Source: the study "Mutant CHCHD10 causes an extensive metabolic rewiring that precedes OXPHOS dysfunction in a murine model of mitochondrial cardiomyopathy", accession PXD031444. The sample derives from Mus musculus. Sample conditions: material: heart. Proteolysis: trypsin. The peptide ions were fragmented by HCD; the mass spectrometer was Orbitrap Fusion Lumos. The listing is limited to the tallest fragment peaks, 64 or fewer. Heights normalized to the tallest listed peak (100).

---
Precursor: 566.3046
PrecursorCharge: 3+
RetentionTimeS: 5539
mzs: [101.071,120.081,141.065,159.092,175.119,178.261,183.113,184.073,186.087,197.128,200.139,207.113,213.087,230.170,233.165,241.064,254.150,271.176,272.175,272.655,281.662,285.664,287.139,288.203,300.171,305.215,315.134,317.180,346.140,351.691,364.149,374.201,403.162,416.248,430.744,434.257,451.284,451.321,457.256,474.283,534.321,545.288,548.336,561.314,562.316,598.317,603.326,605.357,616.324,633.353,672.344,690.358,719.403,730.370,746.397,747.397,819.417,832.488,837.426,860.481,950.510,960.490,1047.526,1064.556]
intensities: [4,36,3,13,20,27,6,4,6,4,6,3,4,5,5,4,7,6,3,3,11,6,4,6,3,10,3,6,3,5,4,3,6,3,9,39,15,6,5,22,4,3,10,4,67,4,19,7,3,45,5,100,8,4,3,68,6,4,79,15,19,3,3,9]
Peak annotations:
  175.119 y1
  288.203 y2
  474.283 y3
  603.326 y4
  690.358 y5
  837.426 y6
  950.510 y7
  1064.556 y8
  434.257 b1
  562.316 b2
  633.353 b3
  747.397 b4
  860.481 b5
  271.176 y2-17
  457.256 y3-17
  672.344 y5-18
  819.417 y6-18
  1047.526 y8-17
  545.288 b2-17
  616.324 b3-17
  730.370 b4-17
  534.321 a2
  605.357 a3
  719.403 a4
  832.488 a5
  186.087 internal AN
  272.175 internal WL-28
  300.171 internal WL
  346.140 internal FSE-18
  364.149 internal FSE
  403.162 internal SEW
  101.071 immonium Q
  120.081 immonium F
  159.092 immonium W
  305.215 tag ion
Candidates:
1) (tmtpro)-EQANLFSEWLR [99%]
PTMs: a TMTpro tag on the N-terminus; Elemental formula: C71[13C]7H118N18[15N]2O22; Intensity explained: 79%; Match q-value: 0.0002; Protein: Titin (Ttn, A2ASS6); Organism: Mus musculus; Neutral mass: 1695.892 Da; Residues whose order the peaks leave open: none